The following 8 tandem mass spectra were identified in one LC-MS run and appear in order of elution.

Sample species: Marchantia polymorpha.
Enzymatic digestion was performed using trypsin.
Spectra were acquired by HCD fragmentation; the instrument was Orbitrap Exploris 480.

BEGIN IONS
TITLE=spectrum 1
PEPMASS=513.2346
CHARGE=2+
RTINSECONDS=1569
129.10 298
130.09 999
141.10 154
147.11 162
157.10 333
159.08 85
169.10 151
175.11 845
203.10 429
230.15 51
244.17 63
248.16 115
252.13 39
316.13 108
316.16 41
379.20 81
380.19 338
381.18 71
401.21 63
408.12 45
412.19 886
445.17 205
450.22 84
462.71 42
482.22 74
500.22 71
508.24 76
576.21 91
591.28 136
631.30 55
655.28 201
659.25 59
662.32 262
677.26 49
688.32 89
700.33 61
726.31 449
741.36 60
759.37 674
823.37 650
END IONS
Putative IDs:
1. TTPAM[+15.9949]EMTK | 99%
Precursor error: -2.2 ppm | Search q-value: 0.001
Annotated peaks: 129.10 -> y1-H2O; 130.09 -> y1-NH3; 141.10 -> internal PA-CO; 147.11 -> y1; 169.10 -> internal PA; 175.11 -> a2; 203.10 -> b2; 230.15 -> y2-H2O; 248.16 -> y2; 316.13 -> internal PAM[+15.9949]; 379.20 -> y3; 380.19 -> y7-CH4SO²⁺; 408.12 -> internal M[+15.9949]EM; 412.19 -> y7²⁺; 445.17 -> internal PAM[+15.9949]E; 462.71 -> y8²⁺; 500.22 -> b5-H2O; 508.24 -> y4; 576.21 -> internal PAM[+15.9949]EM; 591.28 -> y5-CH4SO; 655.28 -> y5; 662.32 -> y6-CH4SO; 677.26 -> internal PAM[+15.9949]EMT; 726.31 -> y6; 759.37 -> y7-CH4SO; 823.37 -> y7

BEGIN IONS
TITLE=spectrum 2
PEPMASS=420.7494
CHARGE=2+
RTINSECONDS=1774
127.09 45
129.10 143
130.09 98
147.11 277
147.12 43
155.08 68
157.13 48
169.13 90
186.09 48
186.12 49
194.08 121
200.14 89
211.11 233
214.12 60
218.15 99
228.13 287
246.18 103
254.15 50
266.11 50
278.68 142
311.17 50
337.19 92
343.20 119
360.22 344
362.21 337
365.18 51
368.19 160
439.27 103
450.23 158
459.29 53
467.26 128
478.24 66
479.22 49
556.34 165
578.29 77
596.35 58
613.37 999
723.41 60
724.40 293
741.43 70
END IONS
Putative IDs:
1. VQGPVNVK | 99%
Precursor error: -2.7 ppm | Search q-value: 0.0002
Annotated peaks: 127.09 -> internal GP-CO; 129.10 -> y1-H2O; 130.09 -> y1-NH3; 147.11 -> y1; 155.08 -> internal GP; 186.09 -> internal QG; 186.12 -> internal VN-CO; 200.14 -> a2; 211.11 -> b2-NH3; 214.12 -> internal VN; 228.13 -> b2; 246.18 -> y2; 254.15 -> internal GPV; 278.68 -> y5²⁺; 311.17 -> internal PVN; 343.20 -> y3-NH3; 360.22 -> y3; 365.18 -> b4-NH3; 368.19 -> internal GPVN; 459.29 -> y4; 556.34 -> y5; 578.29 -> b6-NH3; 596.35 -> y6-NH3; 613.37 -> y6; 724.40 -> y7-NH3; 741.43 -> y7

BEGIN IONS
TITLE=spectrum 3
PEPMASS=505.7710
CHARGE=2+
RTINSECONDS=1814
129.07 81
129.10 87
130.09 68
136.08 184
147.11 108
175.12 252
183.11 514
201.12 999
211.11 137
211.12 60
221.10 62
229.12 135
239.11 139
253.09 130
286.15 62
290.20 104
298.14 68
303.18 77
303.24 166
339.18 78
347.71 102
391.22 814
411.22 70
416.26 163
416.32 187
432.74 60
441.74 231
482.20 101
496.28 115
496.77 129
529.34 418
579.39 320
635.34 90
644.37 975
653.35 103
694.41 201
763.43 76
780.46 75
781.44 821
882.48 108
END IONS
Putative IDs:
1. GATHDILQR | 99%
Precursor error: -3.0 ppm | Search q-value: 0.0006
Annotated peaks: 129.07 -> b2; 175.12 -> y1; 201.12 -> internal DI-CO; 211.12 -> internal TH-CO; 221.10 -> internal TH-H2O; 229.12 -> internal DI; 239.11 -> internal TH; 253.09 -> internal HD; 286.15 -> y2-NH3; 303.18 -> y2; 391.22 -> y6²⁺; 416.26 -> y3; 432.74 -> y7-H2O²⁺; 441.74 -> y7²⁺; 482.20 -> b5; 496.77 -> precursor-H2O²⁺; 529.34 -> y4; 644.37 -> y5; 882.48 -> y7

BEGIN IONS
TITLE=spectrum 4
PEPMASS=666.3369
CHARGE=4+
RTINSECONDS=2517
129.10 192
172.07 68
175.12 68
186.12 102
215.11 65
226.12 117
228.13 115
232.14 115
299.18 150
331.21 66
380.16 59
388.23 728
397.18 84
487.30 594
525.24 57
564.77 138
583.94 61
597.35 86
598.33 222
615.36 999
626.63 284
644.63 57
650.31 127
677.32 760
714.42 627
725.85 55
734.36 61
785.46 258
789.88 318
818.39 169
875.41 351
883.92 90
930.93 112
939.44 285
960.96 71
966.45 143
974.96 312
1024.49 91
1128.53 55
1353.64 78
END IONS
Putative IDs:
1. GKDEQEEGVRPQPQGNQAVQVGVGR | 99%
Precursor error: -1.3 ppm | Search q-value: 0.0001 | From protein: non-specific serine/threonine protein kinase (AXG93_3444s1000, A0A176VZE2) | Protein positions: 159-183
Annotated peaks: 172.07 -> internal GN; 175.12 -> y1; 186.12 -> b2; 215.11 -> y2-NH3; 226.12 -> internal PQ; 228.13 -> internal VQ; 232.14 -> y2; 331.21 -> y3; 388.23 -> y4; 397.18 -> internal PQGN; 487.30 -> y5; 525.24 -> internal PQGNQ; 564.77 -> b10²⁺; 583.94 -> b16³⁺; 598.33 -> y6-NH3; 615.36 -> y6; 626.63 -> b17³⁺; 650.31 -> b18³⁺; 677.32 -> b12²⁺; 714.42 -> y7; 725.85 -> b13²⁺; 785.46 -> y8; 789.88 -> b14²⁺; 818.39 -> b15²⁺; 875.41 -> b16²⁺; 930.93 -> b17-NH3²⁺; 939.44 -> b17²⁺; 966.45 -> b18-NH3²⁺; 974.96 -> b18²⁺; 1024.49 -> b19²⁺; 1128.53 -> b10; 1353.64 -> b12

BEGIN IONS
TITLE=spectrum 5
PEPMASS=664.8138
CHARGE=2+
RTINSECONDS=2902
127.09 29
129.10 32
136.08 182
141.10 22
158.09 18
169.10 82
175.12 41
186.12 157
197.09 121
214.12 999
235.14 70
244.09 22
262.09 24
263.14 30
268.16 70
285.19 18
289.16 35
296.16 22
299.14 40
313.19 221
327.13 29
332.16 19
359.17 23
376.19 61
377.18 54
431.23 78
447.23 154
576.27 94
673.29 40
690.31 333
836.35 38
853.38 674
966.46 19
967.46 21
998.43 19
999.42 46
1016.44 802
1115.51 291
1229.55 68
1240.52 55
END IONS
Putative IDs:
1. VNVYYNEASGGR | 99%
Precursor error: -2.0 ppm | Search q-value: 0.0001 | From protein: Tubulin beta chain (AXG93_4009s1200, A0A176W2B6) | Protein positions: 47-58
Annotated peaks: 136.08 -> imm Y; 158.09 -> y1-NH3; 175.12 -> y1; 186.12 -> a2; 197.09 -> b2-NH3; 214.12 -> b2; 235.14 -> internal VY-CO; 244.09 -> internal NE; 263.14 -> internal VY; 285.19 -> a3; 289.16 -> y3; 296.16 -> b3-NH3; 299.14 -> internal YY-CO; 313.19 -> b3; 327.13 -> internal YY; 359.17 -> y4-NH3; 376.19 -> y4; 377.18 -> internal NVY; 447.23 -> y5; 576.27 -> y6; 673.29 -> y7-NH3; 690.31 -> y7; 836.35 -> y8-NH3; 853.38 -> y8; 998.43 -> y9-H2O; 999.42 -> y9-NH3; 1016.44 -> y9; 1115.51 -> y10; 1229.55 -> y11

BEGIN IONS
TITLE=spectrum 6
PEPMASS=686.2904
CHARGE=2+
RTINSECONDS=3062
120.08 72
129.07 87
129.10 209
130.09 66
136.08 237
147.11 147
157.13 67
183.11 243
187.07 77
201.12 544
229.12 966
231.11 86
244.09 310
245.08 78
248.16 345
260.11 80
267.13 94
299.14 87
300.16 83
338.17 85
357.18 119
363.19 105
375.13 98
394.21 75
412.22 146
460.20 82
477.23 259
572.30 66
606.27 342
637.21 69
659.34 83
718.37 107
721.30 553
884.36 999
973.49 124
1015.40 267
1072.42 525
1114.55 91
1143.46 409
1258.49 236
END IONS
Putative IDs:
1. LDAGMYDENDTK | 99%
Precursor error: +0.2 ppm | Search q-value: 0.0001 | From protein: LysM domain-containing protein (AXG93_4448s1050, A0A176VD03) | Protein positions: 1516-1527
Annotated peaks: 129.07 -> internal AG; 129.10 -> y1-H2O; 130.09 -> y1-NH3; 136.08 -> imm Y; 147.11 -> y1; 187.07 -> internal DA; 201.12 -> a2; 229.12 -> b2; 244.09 -> internal EN; 245.08 -> internal DE; 248.16 -> y2; 260.11 -> internal AGM; 300.16 -> b3; 357.18 -> b4; 363.19 -> y3; 375.13 -> internal DAGM; 460.20 -> y4-NH3; 477.23 -> y4; 606.27 -> y5; 721.30 -> y6; 884.36 -> y7; 1015.40 -> y8; 1072.42 -> y9; 1143.46 -> y10; 1258.49 -> y11

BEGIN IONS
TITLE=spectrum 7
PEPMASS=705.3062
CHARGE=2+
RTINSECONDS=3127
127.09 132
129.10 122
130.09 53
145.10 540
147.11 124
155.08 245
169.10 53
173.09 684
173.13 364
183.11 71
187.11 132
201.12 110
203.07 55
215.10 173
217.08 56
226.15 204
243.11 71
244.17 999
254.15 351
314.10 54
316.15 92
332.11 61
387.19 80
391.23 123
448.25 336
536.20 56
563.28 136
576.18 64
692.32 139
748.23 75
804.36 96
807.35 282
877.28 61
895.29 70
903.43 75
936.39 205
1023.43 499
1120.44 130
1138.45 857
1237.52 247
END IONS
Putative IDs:
1. ATVDSEDEDGFPK | 99%
Precursor error: -1.1 ppm | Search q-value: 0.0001
Annotated peaks: 129.10 -> y1-H2O; 130.09 -> y1-NH3; 145.10 -> a2; 147.11 -> y1; 155.08 -> b2-H2O; 173.09 -> b2; 173.13 -> internal TV-CO; 183.11 -> internal TV-H2O; 187.11 -> internal VD-CO; 201.12 -> internal TV; 203.07 -> internal DS; 215.10 -> internal VD; 217.08 -> internal SE; 226.15 -> y2-H2O; 244.17 -> y2; 254.15 -> b3-H2O; 314.10 -> internal DSE-H2O; 316.15 -> internal TVD; 332.11 -> internal DSE; 387.19 -> b4; 391.23 -> y3; 448.25 -> y4; 563.28 -> y5; 692.32 -> y6; 807.35 -> y7; 936.39 -> y8; 1023.43 -> y9; 1120.44 -> y10-H2O; 1138.45 -> y10; 1237.52 -> y11

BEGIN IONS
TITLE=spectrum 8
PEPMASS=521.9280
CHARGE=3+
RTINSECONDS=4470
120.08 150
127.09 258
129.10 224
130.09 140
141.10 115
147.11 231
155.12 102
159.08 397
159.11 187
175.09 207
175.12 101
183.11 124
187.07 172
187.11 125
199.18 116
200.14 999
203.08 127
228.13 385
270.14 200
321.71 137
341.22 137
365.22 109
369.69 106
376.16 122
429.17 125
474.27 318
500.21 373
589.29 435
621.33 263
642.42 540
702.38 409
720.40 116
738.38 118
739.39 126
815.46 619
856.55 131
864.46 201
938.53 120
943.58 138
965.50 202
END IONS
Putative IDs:
1. DAQNAVTGSVNNFVK | 99%
Precursor error: -4.3 ppm | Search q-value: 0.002 | From protein: Rhodanese domain-containing protein (AXG93_4295s1340, A0A176WAV0) | Protein positions: 541-555
Annotated peaks: 120.08 -> imm F; 129.10 -> y1-H2O; 130.09 -> y1-NH3; 147.11 -> y1; 159.08 -> a2; 187.07 -> b2; 376.16 -> internal NNF; 429.17 -> b4; 500.21 -> b5; 621.33 -> y5; 720.40 -> y6; 864.46 -> y8; 965.50 -> y9